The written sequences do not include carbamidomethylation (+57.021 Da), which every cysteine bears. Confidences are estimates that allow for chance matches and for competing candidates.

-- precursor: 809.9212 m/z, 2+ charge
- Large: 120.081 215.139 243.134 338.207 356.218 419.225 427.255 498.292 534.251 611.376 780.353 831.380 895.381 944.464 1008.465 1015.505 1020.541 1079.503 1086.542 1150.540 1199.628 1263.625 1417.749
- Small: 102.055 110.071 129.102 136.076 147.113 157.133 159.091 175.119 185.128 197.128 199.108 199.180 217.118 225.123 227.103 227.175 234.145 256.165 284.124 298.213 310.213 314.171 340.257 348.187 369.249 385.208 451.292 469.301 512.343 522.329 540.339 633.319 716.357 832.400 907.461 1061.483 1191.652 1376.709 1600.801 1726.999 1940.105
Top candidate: ELILAAIDM[Oxidation]VDANSK (secure)
Modifications: oxidation on M9
Molecular formula: C69H119N17O25S
Calculated mass: 1617.8284 Da
Precursor mass error: -0.3 ppm
Bonds covered: 13 of 14
Observed mass: 1617.828 Da
Residues whose order the peaks leave open: E1-L2
Fragment ions: 147.113 (y(1)), 234.145 (y(2)), 348.187 (y(3)), 419.225 (y(4)), 534.251 (y(5)), 633.319 (y(6)), 780.353 (y(7)), 895.381 (y(8)), 1008.465 (y(9)), 1079.503 (y(10)), 1150.540 (y(11)), 1263.625 (y(12)), 1376.709 (y(13)), 243.134 (b(2)), 356.218 (b(3)), 469.301 (b(4)), 540.339 (b(5)), 611.376 (b(6)), 129.102 (y(1)-H2O), 217.118 (y(2)-NH3), 716.357 (y(7)-CH4SO), 831.380 (y(8)-CH4SO), 944.464 (y(9)-CH4SO), 1015.505 (y(10)-CH4SO), 1061.483 (y(10)-H2O), 1086.542 (y(11)-CH4SO), 1199.628 (y(12)-CH4SO), 225.123 (b(2)-H2O), 338.207 (b(3)-H2O), 451.292 (b(4)-H2O), 522.329 (b(5)-H2O), 102.055 (a(1)), 215.139 (a(2)), 512.343 (a(5)), 157.133 (int LA-CO), 185.128 (int LA), 199.180 (int LI-CO), 227.175 (int LI), 256.165 (int LAA), 298.213 (int ILA), 340.257 (int LIL), 369.249 (int ILAA)

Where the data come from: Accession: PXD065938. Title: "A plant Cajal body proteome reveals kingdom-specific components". Material from Nicotiana benthamiana was analysed. Recorded for this sample: material: leaf nuclear fractions and isolated Cajal bodies; extract: fluorescence-activated sorted nuclei and particles, crosslink reversed; method: label-free, Orbitrap Exploris 480, top20 HCD; pooled peak list. Proteolysis was carried out with trypsin. Processing: isotope clusters collapsed and converted to charge 1; other peaks left as measured.